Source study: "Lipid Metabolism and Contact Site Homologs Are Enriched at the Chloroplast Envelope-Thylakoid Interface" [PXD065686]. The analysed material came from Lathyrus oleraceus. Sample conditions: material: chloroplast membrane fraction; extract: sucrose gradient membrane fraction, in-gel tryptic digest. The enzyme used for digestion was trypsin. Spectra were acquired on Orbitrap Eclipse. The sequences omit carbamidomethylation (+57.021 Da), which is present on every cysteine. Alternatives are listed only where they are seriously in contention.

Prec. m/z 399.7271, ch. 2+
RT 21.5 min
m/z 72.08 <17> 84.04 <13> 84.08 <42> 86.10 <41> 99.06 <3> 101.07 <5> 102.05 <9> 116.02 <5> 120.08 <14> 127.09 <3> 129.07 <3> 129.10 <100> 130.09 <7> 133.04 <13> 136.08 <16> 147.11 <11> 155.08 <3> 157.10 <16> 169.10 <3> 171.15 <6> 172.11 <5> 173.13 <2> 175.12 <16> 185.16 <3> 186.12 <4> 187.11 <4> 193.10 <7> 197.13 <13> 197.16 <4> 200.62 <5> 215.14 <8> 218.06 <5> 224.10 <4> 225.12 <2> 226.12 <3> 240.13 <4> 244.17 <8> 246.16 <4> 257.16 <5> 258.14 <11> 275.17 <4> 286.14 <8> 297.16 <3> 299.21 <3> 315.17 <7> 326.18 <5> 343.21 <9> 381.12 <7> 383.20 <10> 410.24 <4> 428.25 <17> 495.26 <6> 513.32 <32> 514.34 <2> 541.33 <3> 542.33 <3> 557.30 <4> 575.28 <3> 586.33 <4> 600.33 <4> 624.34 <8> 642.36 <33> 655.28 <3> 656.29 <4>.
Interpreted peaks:
y1 175.12
y2 246.16
y3 343.21
y4 2+ 200.62
y5 513.32
y5 2+ 257.16
y6 642.36
b2 157.10
b3 286.14
y3-NH3 326.18
y4-NH3 383.20
a2 129.10
a3 258.14
int GP-CO 127.09
int GP 155.08
int PA 169.10
int GPA 226.12
V immonium 72.08
E-H2O immonium 84.04
L/I immonium 86.10
E immonium 102.05
Putative peptide: GVEIGPAR
Certainty: very strong
Alternative assignments: none found
Modifications: none; Formula: C34H59N11O11; Mass error: +0.1 ppm; Explained intensity: 55%; Bond coverage: 6 of 7; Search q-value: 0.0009; Source protein: Outer envelope protein 80 (KIW84_057916, A0A9D4X4X6); Protein positions: 566-573; Observed mass: 797.440 Da; Order taken from the database: G1-V2